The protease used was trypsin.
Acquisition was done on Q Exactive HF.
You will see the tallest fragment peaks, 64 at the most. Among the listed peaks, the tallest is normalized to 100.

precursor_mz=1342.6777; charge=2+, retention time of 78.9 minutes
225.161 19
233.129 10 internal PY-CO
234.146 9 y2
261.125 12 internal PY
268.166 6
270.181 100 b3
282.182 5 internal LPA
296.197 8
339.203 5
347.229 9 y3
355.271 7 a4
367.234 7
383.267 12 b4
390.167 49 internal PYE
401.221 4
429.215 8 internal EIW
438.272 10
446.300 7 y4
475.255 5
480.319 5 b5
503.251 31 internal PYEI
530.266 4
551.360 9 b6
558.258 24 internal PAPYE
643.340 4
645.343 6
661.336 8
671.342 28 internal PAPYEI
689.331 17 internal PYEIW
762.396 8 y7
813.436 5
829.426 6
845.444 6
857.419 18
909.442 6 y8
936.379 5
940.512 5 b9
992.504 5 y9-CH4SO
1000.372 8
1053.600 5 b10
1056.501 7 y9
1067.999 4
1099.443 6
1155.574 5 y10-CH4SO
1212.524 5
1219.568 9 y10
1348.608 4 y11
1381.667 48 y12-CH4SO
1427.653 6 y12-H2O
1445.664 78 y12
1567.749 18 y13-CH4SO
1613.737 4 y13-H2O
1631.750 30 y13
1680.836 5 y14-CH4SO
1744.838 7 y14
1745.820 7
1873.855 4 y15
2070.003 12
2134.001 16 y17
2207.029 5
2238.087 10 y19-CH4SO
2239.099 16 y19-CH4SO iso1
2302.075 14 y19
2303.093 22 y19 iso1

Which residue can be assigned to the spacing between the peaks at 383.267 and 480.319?
Between the peaks lies a gap of 97.052, matching proline (P), for which the residue mass is 97.053.

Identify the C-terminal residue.
That is lysine (K).

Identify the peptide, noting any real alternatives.
GIVLPAPYEIWPEYFM[Oxidation]NSDVLSK
Confidence in the match: 99%

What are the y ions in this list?
y2, y3, y4, y7, y8, y9, y10, y11, y12, y13, y14, y15, y17 and y19.